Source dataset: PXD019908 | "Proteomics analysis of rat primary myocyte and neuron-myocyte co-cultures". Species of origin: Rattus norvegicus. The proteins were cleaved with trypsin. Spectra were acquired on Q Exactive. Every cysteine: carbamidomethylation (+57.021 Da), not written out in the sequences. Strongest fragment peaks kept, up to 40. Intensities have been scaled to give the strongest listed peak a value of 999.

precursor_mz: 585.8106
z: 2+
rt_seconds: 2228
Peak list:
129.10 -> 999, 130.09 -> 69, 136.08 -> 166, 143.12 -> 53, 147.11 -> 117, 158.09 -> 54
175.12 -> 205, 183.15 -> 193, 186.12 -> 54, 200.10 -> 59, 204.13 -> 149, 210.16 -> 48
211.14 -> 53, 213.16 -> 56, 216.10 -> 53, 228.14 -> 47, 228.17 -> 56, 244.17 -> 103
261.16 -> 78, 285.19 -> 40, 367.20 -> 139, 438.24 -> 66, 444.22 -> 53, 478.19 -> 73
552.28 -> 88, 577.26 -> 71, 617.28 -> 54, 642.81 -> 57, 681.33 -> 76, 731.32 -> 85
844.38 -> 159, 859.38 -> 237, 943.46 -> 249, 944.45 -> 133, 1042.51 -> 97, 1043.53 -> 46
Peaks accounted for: 129.10: y1-H2O, 130.09: y1-NH3, 136.08: immonium Y, 147.11: y1, 186.12: y2-H2O, 204.13: y2, 210.16: b2-H2O, 211.14: b2-NH3, 228.17: b2, 367.20: y3, 438.24: y4, 552.28: y5, 681.33: y6, 844.38: y7, 943.46: y8, 1042.51: y9
Candidates, best first:
* KVVYENAYGK [99%]
PTMs: none | Chemical formula: C54H83N13O16 | Share of listed intensity explained: 60% | Backbone bonds with an ion: 9 of 9 | Source protein: Thioredoxin reductase 1, cytoplasmic (Txnrd1, O89049)